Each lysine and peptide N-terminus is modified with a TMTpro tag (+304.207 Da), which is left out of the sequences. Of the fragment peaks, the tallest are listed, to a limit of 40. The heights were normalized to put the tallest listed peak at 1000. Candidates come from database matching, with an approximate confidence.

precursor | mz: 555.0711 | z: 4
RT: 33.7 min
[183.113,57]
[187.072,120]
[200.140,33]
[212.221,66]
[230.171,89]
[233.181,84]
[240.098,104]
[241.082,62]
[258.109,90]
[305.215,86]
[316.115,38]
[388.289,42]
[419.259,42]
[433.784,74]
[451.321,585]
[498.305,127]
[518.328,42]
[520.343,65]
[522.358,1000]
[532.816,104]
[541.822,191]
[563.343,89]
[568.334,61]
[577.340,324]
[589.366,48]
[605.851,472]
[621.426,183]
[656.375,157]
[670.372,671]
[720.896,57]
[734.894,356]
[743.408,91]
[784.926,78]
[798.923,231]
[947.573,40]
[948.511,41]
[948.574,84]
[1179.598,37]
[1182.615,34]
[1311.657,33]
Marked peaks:
- y2, 522.358
- b7^2, 670.372
- y1, 451.321
- b6^2, 605.851
- b8^2, 734.894
- b5^2, 577.340
- b9^2, 798.923
- b4^2, 541.822
- y3, 621.426
- b3^2, 498.305
- int. GE, 187.072
- b4-18^2, 532.816
- int. EQ-18, 240.098
- int. EQ, 258.109
- tag ion, 305.215
- b2^2, 433.784
- b5-18^2, 568.334
- int. GEE, 316.115
Hits:
- KEESAGEEQVAK	confident, 99%
Modifications: only the fixed ones | Elemental formula: C77[13C]21H164N18[15N]6O32 | Mass error: +3.7 ppm | Matched intensity: 78% | Bond coverage: 10 of 11 | From protein: Neurofilament light polypeptide (Nefl, P08551) | Position in protein: 529-540 | Organism: Mus musculus

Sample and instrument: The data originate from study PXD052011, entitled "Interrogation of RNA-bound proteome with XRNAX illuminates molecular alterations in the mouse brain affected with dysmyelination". This one is from Mus musculus. The sample: material: whole brain. The peptides result from digestion with trypsin. How were the spectra acquired? On Q Exactive HF-X, using HCD.